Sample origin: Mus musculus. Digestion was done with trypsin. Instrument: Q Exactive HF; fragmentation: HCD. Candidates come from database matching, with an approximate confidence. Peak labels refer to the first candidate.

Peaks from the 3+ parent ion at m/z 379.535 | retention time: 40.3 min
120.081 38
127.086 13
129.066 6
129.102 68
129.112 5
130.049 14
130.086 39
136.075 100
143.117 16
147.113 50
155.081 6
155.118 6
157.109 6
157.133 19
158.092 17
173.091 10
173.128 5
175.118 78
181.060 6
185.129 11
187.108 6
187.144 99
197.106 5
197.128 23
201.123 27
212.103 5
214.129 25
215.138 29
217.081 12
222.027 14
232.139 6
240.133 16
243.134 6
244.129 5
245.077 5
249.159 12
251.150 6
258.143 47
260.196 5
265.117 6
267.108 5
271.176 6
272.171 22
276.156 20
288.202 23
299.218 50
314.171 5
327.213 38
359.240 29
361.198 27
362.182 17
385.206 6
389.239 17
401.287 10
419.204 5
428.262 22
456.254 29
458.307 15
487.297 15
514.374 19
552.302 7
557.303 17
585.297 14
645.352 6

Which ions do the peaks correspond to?
147.113 y1 | 276.156 y2 | 389.239 y3 | 552.302 y4 | 214.129 b2 | 327.213 b3 | 456.254 b4 | 585.297 b5 | 129.102 y1-H2O | 130.086 y1-NH3 | 258.143 y2-H2O | 197.106 b2-NH3 | 129.112 a1 | 299.218 a3 | 428.262 a4 | 557.303 a5 | 136.075 imm Y

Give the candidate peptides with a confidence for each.
RGLEEYLEK
Match confidence: near certain

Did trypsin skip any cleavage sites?
Number missed: 1, directly after R1.

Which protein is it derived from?
Sorting nexin-27 (Snx27, Q3UHD6), residues 235 to 243.

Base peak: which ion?
That peak, m/z 136.075, is imm Y: the immonium ion of tyrosine.